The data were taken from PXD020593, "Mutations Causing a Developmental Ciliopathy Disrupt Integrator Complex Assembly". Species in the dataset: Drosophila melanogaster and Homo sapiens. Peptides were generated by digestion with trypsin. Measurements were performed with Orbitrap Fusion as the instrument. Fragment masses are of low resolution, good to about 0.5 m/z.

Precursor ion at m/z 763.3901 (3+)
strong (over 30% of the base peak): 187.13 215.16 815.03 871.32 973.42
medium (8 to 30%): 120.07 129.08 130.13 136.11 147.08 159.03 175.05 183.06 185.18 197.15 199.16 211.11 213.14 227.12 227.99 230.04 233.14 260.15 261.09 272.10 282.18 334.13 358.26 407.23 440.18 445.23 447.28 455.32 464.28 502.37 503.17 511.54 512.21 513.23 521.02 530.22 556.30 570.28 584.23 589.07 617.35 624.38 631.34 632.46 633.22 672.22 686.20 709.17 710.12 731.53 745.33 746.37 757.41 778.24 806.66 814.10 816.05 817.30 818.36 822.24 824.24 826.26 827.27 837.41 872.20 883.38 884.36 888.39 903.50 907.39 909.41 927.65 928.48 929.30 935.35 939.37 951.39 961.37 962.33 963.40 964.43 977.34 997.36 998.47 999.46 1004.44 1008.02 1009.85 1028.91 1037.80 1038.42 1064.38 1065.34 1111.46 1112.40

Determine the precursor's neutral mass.
2287.148 Da; that is (m/z − 1.00728) times 3.

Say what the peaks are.
ion	m/z
y_1 +R	175.05
y_4 +DVL	502.37
y_5 +D	617.35
y_6 +E	746.37
y_7 +A	817.30
y_8 +C(+57.02)	977.34
y_9 +S	1064.38
b_5	584.23
b_7 +LE	826.26
b_8++ +T	464.28
b_10 +LA	1111.46
b_17++	951.39
a_1	129.08
b_10++ or a_5	556.30
b_10 isotope	1112.40

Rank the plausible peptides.
RAEINLETLAISC(+57.02)AEDDVLR
Confidence in the match: very high
Alternative assignments: n/a

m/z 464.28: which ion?
At m/z 464.28 the ion is b_8++, which denotes the first 8 residues (RAEINLET), charge 2+.

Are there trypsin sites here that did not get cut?
1 found, after R1.